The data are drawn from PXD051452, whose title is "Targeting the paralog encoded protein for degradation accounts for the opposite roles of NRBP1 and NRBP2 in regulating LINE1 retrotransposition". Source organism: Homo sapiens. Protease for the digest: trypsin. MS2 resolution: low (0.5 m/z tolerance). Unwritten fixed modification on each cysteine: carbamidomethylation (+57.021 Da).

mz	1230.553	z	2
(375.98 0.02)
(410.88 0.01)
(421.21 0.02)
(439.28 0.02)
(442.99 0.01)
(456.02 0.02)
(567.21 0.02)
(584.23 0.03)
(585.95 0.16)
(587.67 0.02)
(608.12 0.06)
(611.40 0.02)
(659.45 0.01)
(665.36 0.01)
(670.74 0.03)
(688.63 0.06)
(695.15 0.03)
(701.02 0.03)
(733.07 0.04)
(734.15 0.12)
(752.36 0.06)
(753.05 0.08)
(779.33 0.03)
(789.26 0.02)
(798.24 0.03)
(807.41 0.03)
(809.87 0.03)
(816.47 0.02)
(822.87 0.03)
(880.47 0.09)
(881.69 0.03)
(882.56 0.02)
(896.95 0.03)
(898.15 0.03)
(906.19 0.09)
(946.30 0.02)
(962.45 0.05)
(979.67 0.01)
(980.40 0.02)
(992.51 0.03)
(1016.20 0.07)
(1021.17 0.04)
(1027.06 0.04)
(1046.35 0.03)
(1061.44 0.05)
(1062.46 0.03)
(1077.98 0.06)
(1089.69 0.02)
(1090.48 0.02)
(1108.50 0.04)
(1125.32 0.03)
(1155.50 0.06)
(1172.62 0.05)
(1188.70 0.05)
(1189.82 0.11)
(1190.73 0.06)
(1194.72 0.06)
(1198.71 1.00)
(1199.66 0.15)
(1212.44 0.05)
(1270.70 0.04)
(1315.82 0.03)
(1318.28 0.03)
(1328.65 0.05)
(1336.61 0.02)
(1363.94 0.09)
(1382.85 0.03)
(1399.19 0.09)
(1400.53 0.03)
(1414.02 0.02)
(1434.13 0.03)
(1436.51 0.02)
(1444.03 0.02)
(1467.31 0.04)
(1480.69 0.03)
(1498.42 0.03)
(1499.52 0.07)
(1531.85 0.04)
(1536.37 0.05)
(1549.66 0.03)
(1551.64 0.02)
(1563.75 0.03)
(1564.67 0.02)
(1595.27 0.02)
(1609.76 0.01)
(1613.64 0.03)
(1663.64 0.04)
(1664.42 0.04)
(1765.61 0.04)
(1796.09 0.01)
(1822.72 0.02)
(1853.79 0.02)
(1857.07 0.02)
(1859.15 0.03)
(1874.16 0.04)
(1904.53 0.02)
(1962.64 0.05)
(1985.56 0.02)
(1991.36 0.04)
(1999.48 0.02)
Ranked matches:
- [Acetyl]-AETLEFNDVYQEVKGSM[Oxidation]NDGR, probability 0.99
Mods: acetylation on the N-terminus and oxidation on M17
Monoisotopic mass: 2459.0911 Da
Intensity explained: 17%
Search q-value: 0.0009
Taxon: Homo sapiens
Order not shown by the fragments: A1-E5, F6-N7, D8-V9, Y10-Q11, E12-V13, M17-R21
Matched peaks: 585.95 [b5], 608.12 [y5], 695.15 [y6], 734.15 [y7-H2O], 752.36 [y7], 807.41 [y14^2], 880.47 [y8], 1061.44 [b9], 1062.46 [b9+i], 1108.50 [y10], 1480.69 [y13-H2O], 1563.75 [b13-NH3], 1564.67 [b13-NH3+i], 1613.64 [y14], 1765.61 [b15]